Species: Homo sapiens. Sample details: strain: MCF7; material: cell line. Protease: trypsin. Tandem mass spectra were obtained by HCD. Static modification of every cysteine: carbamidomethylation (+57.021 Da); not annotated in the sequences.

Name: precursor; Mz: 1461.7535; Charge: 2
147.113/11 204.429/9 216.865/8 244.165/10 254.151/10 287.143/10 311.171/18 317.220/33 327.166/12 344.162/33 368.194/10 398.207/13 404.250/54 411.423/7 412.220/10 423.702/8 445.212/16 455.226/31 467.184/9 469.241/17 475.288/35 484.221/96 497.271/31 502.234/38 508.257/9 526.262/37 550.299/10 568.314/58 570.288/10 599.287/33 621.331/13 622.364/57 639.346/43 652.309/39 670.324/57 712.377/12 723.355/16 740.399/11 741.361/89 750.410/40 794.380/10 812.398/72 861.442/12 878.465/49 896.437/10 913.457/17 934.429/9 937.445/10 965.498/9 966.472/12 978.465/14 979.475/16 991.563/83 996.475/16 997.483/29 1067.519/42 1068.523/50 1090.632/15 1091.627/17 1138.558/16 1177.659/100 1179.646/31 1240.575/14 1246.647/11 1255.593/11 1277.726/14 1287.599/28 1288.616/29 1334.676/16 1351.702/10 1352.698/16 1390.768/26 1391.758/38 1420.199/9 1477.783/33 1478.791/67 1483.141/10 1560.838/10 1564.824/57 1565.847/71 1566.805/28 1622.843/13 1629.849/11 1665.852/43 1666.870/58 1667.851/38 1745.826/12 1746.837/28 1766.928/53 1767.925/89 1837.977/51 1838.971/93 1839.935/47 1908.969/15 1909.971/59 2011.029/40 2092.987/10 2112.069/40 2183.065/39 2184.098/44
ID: (ac)-MLGTGPAAATTAATTSSNVSVLQQFASGLK
Probability correct: 99%
Modified residues: acetylation on the N-terminus | Error: +4.1 ppm | Precursor neutral mass: 2921.492 Da
Marked peaks:
* 147.113 = y1
* 287.143 = b2
* 311.171 = internal PAAA
* 317.220 = y3
* 327.166 = internal TGPA
* 344.162 = b3
* 404.250 = y4
* 412.220 = internal PAAAT
* 445.212 = b4
* 475.288 = y5
* 484.221 = b5-H2O
* 502.234 = b5
* 599.287 = b6
* 622.364 = y6
* 652.309 = b7-H2O
* 670.324 = b7
* 723.355 = b8-H2O
* 741.361 = b8
* 750.410 = y7
* 794.380 = b9-H2O
* 812.398 = b9
* 861.442 = y8-NH3
* 878.465 = y8
* 913.457 = b10
* 991.563 = y9
* 996.475 = b11-H2O
* 1067.519 = b12-H2O
* 1068.523 = b12-H2O isotope
* 1090.632 = y10
* 1091.627 = y10 isotope
* 1138.558 = b13-H2O
* 1177.659 = y11
* 1390.768 = y13
* 1477.783 = y14
* 1564.824 = y15
* 1665.852 = y16
* 1745.826 = b19
* 1766.928 = y17
* 1767.925 = y17 isotope
* 1837.977 = y18
* 1838.971 = y18 isotope
* 1908.969 = y19